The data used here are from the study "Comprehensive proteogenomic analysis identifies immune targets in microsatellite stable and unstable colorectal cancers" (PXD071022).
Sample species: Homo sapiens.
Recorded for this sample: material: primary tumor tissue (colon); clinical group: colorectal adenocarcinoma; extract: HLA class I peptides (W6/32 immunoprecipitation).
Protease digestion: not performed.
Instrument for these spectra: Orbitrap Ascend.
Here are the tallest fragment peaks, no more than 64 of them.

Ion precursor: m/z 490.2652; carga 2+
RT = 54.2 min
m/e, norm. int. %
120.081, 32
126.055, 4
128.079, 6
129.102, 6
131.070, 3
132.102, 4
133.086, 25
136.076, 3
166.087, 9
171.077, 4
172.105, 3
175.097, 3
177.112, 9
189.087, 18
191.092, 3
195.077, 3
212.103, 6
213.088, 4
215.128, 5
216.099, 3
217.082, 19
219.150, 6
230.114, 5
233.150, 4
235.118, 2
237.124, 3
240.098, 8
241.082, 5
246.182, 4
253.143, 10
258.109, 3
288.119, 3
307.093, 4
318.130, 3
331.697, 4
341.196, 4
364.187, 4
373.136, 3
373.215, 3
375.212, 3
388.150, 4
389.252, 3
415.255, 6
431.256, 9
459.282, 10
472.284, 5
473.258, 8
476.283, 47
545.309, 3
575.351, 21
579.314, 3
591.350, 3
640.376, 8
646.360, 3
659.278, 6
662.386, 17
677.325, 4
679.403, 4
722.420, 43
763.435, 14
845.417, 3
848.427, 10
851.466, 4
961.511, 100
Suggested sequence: QEFVSRTL, secure, 99%
Formula: C43H70N12O14 | Calculated mass: 978.5134 Da | Mass error: +2.4 ppm | Matched intensity: 33% | Backbone bonds with an ion: 7 of 7 | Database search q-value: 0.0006 | Protein: Integrin beta-4 (ITGB4, P16144) | Location: 1798-1805 | Taxon: Homo sapiens | Observed mass: 978.516 Da
What each peak is: 132.102 y1; 233.150 y2; 389.252 y3; 476.283 y4; 575.351 y5; 722.420 y6; 851.466 y7; 258.109 b2; 848.427 b7; 240.098 b2-H2O; 241.082 b2-NH3; 388.150 b3-NH3; 230.114 a2; 120.081 imm. F